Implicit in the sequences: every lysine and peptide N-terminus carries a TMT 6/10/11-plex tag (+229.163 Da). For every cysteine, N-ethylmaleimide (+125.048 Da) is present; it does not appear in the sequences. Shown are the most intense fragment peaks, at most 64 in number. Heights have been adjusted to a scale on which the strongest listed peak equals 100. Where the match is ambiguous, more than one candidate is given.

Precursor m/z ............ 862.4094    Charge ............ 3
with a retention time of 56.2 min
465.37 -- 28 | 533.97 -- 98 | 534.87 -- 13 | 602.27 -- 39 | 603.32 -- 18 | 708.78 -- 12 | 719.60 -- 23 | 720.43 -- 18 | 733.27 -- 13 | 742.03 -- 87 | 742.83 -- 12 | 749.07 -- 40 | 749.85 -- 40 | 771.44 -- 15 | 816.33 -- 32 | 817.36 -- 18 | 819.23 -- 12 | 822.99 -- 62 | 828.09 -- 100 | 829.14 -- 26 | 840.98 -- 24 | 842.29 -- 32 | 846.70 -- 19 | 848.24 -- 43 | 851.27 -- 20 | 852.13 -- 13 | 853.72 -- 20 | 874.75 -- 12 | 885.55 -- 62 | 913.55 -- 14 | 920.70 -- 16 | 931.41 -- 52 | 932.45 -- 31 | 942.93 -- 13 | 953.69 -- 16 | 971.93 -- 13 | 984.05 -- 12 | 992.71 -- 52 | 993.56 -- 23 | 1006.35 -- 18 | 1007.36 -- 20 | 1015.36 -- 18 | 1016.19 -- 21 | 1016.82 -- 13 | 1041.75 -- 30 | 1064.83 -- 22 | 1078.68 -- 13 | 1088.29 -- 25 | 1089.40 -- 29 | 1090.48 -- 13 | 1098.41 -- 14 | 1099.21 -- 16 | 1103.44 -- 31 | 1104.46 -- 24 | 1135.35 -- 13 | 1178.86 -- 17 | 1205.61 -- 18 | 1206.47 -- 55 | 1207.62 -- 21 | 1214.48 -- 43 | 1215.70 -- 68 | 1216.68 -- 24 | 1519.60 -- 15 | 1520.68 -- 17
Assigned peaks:
* 533.97 = y8++
* 602.27 = b4
* 603.32 = b4 M+1
* 719.60 = y19+++
* 742.03 = y12++
* 816.33 = b6
* 817.36 = b6 M+1
* 828.09 = y14++
* 885.55 = y15++
* 931.41 = b7
* 932.45 = b7 M+1
* 942.93 = y16++
* 992.71 = y17++
* 1078.68 = y19++
* 1103.44 = b9
* 1104.46 = b9 M+1
* 1135.35 = y20++
* 1206.47 = b20++
* 1519.60 = b13
* 1520.68 = b13 M+1
Likeliest peptide: SLGDVDDGDTVTDFMAQERER
Estimated confidence: 90%
Modified residues: only the fixed ones
Chemical formula: C103[13C]4H170N29[15N]O42S
Precursor error: +5.8 ppm
Explained intensity: 44%
Bonds covered: 9 of 20
Source protein: Ribosome-releasing factor 2, mitochondrial (Gfm2, Q8R2Q4)
Taxon: Mus musculus

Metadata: Sample organism: Mus musculus. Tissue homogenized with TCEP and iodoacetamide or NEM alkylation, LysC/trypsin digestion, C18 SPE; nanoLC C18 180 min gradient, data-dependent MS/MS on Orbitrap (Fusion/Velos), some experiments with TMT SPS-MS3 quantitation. The protease here was trypsin. How were the spectra acquired? On LTQ Orbitrap Velos, using CID. Fragments were measured at unit resolution, so match them within 0.5 m/z.